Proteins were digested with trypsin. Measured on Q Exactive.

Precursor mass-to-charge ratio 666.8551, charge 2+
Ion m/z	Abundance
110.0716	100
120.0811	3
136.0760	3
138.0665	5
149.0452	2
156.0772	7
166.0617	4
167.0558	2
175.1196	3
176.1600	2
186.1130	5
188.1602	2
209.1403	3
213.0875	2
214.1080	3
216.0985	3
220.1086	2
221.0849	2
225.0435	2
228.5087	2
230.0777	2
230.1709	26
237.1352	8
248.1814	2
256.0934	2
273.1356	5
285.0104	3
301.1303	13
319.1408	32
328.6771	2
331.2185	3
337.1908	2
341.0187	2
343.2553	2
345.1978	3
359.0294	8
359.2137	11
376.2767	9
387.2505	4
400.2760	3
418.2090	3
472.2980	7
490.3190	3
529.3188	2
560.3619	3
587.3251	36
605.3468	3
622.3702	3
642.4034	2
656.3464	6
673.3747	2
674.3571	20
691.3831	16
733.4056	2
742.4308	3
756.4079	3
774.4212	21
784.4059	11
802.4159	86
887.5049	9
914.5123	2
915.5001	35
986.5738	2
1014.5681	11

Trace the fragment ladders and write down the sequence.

The precursor sits at m/z 666.8551 with charge 2+, so the neutral mass is 1331.696 Da.

b series, reading in from the N-terminus, initial value a proton (1.007):
b1 359.2137: +358.2064 = E with the terminal +229.16
b2 472.2980: +113.0843 = L/I
b3 587.3251: +115.0271 = D
b4 674.3571: +87.0320 = S
b5 802.4159: +128.0588 = Q
b6 915.5001: +113.0842 = L/I
b7 1014.5681: +99.0680 = V
What remains between the final b ion and the whole peptide (MH+, less water)? 300.12 = a mass that would fit H + Y, or N + W

Together the steps give [+229.1629]-ELDSQLV<gap 300.12>, with each open stretch written as its mass. L stands for leucine or isoleucine, which have the same mass.

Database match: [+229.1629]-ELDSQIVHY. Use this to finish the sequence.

300.12 = HY (calculated 300.122)
Its calculated mass is 1331.692 Da, and the precursor gives 1331.696.

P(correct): 99%
Matched peaks:
* 110.0716 = imm. H
* 136.0760 = imm. Y
* 209.1403 = int VH-CO
* 216.0985 = int SQ
* 230.1709 = whole tag
* 237.1352 = int VH
* 301.1303 = y2-H2O
* 319.1408 = y2
* 331.2185 = a1
* 359.2137 = b1
* 418.2090 = y3
* 472.2980 = b2
* 587.3251 = b3
* 656.3464 = b4-H2O
* 674.3571 = b4
* 774.4212 = a5
* 784.4059 = b5-H2O
* 802.4159 = b5
* 887.5049 = a6
* 915.5001 = b6
* 986.5738 = a7
* 1014.5681 = b7